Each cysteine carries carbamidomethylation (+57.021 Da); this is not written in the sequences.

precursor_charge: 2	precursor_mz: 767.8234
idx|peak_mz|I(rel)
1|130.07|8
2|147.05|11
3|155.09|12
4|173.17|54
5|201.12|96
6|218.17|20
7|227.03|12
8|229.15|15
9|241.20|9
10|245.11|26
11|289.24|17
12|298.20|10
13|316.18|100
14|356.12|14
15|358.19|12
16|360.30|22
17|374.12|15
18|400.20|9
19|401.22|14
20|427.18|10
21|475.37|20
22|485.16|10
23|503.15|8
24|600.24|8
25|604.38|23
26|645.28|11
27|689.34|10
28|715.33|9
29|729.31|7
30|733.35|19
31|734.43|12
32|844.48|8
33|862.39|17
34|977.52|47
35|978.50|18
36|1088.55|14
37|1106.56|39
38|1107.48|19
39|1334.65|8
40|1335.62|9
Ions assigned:
b3 316.18
b2 201.12
a2 173.17
y9 977.52
y10 1106.56
y6 604.38
y4 360.30
y2 218.17
y5 475.37
y10 iso1 1107.48
y7 733.35
y9 iso1 978.50
y8 862.39
y3 289.24
a4 401.22
y10-H2O 1088.55
y7-H2O^2 358.19
y7 iso1 734.43
y1 147.05
a6 645.28
b3-H2O 298.20
y7-H2O 715.33
y8-H2O 844.48
y12 1334.65
y1-NH3 130.07
Assignment: AEDLEDEEEDAAAK
Probability: 99%
Monoisotopic mass: 1533.6318 Da
Precursor mass error: +0.3 ppm
Explained intensity: 78%
Backbone bonds with an ion: 12 of 13
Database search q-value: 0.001
Protein: Uncharacterized protein (CHLRE_03g167400v5, A0A2K3DWT8)
Position in protein: 249-262
Measured neutral mass: 1533.632 Da
Stretches of unproven order: A1-E2

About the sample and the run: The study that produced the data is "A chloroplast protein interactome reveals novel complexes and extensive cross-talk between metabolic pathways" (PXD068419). The sample analysed here came from Chlamydomonas reinhardtii. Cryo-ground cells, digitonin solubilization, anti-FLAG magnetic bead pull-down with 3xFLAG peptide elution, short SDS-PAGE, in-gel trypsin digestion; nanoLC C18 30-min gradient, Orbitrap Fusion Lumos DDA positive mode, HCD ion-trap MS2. Sample conditions: material: cells; genotype: expressing Venus-3xFLAG-tagged chloroplast protein; treatment: anti-FLAG affinity purification; medium: TP medium, air bubbling, 150 umol photons m-2 s-1 light; extract: FLAG pull-down eluate, in-gel tryptic digest. The digestion used trypsin. For these measurements the instrument was Orbitrap Fusion Lumos. Fragments were measured at unit resolution, so match them within 0.5 m/z.